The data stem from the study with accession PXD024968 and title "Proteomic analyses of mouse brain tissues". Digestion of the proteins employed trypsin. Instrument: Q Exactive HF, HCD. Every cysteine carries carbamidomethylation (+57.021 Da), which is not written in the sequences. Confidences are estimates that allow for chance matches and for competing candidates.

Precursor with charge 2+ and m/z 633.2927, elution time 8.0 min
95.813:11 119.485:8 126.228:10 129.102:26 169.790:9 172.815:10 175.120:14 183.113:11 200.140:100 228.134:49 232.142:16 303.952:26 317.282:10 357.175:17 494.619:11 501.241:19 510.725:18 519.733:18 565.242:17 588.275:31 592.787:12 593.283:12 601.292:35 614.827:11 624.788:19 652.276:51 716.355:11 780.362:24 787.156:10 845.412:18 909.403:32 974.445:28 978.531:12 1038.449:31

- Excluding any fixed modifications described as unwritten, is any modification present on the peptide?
  Yes, modified as follows: oxidation on M8.

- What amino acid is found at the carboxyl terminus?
  Arginine, symbol R.

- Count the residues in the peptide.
  11 amino acid residues.

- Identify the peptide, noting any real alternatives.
  1. NIEEKSGM[+15.9949]EGR, probability 99%

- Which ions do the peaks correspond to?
  y1 = 175.120, a2 = 200.140, b2 = 228.134, y2 = 232.142, b3 = 357.175, y5-CH4SO = 501.241, y9-H2O 2+ = 510.725, y9 2+ = 519.733, y5 = 565.242, y6-CH4SO = 588.275, precursor-CH4SO 2+ = 601.292, precursor-NH3 2+ = 624.788, y6 = 652.276, y7 = 780.362, y8-CH4SO = 845.412, y8 = 909.403, y9 = 1038.449

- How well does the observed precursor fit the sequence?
  The calculated m/z is 633.2932, so the error is -0.7 ppm.